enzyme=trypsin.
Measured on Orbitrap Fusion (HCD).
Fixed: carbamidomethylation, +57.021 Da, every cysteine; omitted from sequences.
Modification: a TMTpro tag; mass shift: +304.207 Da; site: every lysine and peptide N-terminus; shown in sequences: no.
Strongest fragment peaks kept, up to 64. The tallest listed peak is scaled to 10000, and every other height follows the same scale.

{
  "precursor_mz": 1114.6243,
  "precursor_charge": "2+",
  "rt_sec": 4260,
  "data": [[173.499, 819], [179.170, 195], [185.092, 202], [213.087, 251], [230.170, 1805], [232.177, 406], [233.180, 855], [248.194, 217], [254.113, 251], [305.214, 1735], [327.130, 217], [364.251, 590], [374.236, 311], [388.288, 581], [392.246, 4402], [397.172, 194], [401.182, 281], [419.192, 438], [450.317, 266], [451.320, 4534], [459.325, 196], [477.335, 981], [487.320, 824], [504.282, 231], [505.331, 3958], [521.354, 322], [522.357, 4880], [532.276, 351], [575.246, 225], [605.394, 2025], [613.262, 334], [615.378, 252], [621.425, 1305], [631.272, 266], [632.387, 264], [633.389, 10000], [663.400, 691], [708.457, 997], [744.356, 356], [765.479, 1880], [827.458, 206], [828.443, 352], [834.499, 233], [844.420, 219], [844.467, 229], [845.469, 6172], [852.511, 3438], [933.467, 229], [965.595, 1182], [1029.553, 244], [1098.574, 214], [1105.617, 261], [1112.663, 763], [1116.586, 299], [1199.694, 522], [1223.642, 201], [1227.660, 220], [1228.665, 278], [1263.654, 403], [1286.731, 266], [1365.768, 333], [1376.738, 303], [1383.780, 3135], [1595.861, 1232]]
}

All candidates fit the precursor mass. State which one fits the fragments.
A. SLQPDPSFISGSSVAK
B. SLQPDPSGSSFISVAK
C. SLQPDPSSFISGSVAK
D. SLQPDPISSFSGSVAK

Choice C, SLQPDPSSFISGSVAK. Matching the b and y ions to the spectrum gives 15 for A, 13 for B, 20 for C and 14 for D.

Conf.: 0.99
Fragment annotation: 451.32 y1 +K, 522.36 y2 +A, 621.43 y3 +V, 708.46 y4 +S, 765.48 y5 +G, 852.51 y6 +S, 965.60 y7 +I, 1112.66 y8 +F, 1199.69 y9 +S, 1286.73 y10 +S, 1383.78 y11 +P, 1595.86 y13 +PD, 392.25 b1 +S, 505.33 b2 +L, 633.39 b3 +Q, 845.47 b5 +PD, 1029.55 b7 +PS, 1116.59 b8 +S, 1263.65 b9 +F, 1376.74 b10 +I, 834.50 y6-18, 1365.77 y11-18, 487.32 b2-18, 615.38 b3-18, 827.46 b5-18, 828.44 b5-17, 1098.57 b8-18, 364.25 a1, 477.34 a2, 605.39 a3, 1105.62 prec-18(2+), 185.09 internal PS, 213.09 internal PD, 397.17 internal PDPS, 419.19 internal PSSF, 532.28 internal PSSFI, 631.27 internal PDPSSF, 305.21 tag ion